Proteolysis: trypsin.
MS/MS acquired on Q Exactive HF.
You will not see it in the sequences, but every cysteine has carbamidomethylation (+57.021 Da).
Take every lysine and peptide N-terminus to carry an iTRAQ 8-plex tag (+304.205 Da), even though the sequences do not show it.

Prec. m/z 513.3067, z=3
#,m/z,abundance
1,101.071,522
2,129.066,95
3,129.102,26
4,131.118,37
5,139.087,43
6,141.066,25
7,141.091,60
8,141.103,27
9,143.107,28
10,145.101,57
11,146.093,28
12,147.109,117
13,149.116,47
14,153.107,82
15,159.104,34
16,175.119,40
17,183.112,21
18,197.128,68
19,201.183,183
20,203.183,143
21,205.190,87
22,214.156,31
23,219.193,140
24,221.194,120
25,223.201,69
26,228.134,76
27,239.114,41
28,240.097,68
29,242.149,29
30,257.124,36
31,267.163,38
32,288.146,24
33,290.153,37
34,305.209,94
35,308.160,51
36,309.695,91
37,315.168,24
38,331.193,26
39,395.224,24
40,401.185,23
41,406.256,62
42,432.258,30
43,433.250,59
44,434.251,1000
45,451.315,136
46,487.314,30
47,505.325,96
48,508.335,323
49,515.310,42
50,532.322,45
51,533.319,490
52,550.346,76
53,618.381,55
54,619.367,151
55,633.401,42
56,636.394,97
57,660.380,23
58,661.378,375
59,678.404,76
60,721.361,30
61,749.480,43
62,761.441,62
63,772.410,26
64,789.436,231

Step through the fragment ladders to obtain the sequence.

The precursor, m/z 513.3067 with charge state 3+, has neutral mass 1536.898 Da.

y fragments, read from the C-terminus, starting with one water and one proton (19.018):
y1 451.315: +432.297 = K(+304.21)
y2 508.335: +57.020 = G
y3 636.394: +128.059 = Q
y4 749.480: +113.086 = L/I
From the final y ion to the whole peptide (MH+): 788.43 = a gap of unknown composition

b series read N-terminus first; origin at a proton (1.007):
b1 434.251: +433.244 = E with the terminal +304.21
b2 533.319: +99.068 = V
b3 661.378: +128.059 = Q
b4 789.436: +128.058 = Q

matched_peptide = EVQQLQGK; calculated_mass = 1536.909 Da. The steps do not tell L from I, so the letters chosen there are not shown by the ladders.

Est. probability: 99%
Identified fragments:
m/z 101.07: Imm-Q
m/z 228.13: internal VQ
m/z 242.15: internal QL
m/z 257.12: internal QQ
m/z 305.21: cleaved tag
m/z 406.26: a1
m/z 434.25: b1
m/z 451.32: y1
m/z 505.33: a2
m/z 508.34: y2
m/z 515.31: b2-H2O
m/z 533.32: b2
m/z 618.38: y3-H2O
m/z 619.37: y3-NH3
m/z 636.39: y3
m/z 661.38: b3
m/z 749.48: y4
m/z 761.44: a4
m/z 772.41: b4-NH3
m/z 789.44: b4